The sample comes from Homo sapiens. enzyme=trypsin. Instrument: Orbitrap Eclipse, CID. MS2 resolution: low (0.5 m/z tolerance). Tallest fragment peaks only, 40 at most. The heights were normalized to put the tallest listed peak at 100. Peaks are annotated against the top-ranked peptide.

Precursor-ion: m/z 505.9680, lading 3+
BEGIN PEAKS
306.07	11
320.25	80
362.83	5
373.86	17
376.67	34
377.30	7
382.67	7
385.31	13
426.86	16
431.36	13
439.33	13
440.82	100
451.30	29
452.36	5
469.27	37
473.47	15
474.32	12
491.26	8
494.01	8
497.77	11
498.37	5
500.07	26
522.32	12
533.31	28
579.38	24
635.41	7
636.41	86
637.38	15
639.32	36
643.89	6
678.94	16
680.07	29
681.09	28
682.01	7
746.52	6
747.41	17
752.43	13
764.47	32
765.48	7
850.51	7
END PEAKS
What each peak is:
b4++: 376.67
y4++: 382.67
b5++: 440.82
y1: 451.30
y1 13C: 452.36
b6++: 469.27
prec-H2O+++: 500.07
b7++: 533.31
y2: 579.38
y3: 636.41
y3 13C: 637.38
y4-NH3: 747.41
b4: 752.43
y4: 764.47
y4 13C: 765.48
Suggested sequence: (tmtpro)-AYRGQGQK(tmtpro) (0.95)
Modified residues: a TMTpro tag on the N-terminus and a TMTpro tag on K8
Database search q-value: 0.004
Protein: Small nuclear ribonucleoprotein E (SNRPE, P62304)
Organism: Homo sapiens